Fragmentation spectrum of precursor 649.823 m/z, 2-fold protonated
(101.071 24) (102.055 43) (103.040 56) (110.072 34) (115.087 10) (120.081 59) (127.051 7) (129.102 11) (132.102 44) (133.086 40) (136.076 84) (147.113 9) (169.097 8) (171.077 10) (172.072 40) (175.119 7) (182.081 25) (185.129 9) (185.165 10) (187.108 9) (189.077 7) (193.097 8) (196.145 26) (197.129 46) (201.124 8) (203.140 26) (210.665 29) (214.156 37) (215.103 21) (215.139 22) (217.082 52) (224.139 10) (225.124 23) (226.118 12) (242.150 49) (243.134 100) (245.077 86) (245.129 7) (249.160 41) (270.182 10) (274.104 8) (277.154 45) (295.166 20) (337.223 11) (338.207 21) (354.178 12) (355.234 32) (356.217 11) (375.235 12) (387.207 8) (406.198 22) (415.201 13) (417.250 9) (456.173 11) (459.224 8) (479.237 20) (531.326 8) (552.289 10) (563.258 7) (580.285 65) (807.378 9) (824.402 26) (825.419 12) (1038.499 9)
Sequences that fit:
1) GNLGHTPFVDEL 99%
Modifications: none | Theoretical neutral mass: 1297.6303 Da | Explained intensity: 30% | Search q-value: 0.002 | Protein match: Cytochrome b-c1 complex subunit 2, mitochondrial (UQCRC2, P22695) | Position in protein: 442-453 | Organism: Homo sapiens | Observed mass: 1297.631 Da | Termini: one end was not made by the enzyme | Residues the ladder does not order: G1-N2, L3-H5, P7-F8, V9-D10
Identified fragments: 243.134 = y2-H2O, 580.285 = b6, 120.081 = immonium F, 132.102 = y1, 102.055 = immonium E, 172.072 = b2, 110.072 = immonium H, 824.402 = b8, 479.237 = b5, 552.289 = a6, 1038.499 = b10, 807.378 = b8-NH3, 459.224 = int. PFVD, 563.258 = b6-NH3

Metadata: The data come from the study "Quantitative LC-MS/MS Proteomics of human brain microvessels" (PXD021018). The analysed material came from Homo sapiens. Cleaved with trypsin. Peptides were fragmented with HCD and the spectra were recorded on Q Exactive HF.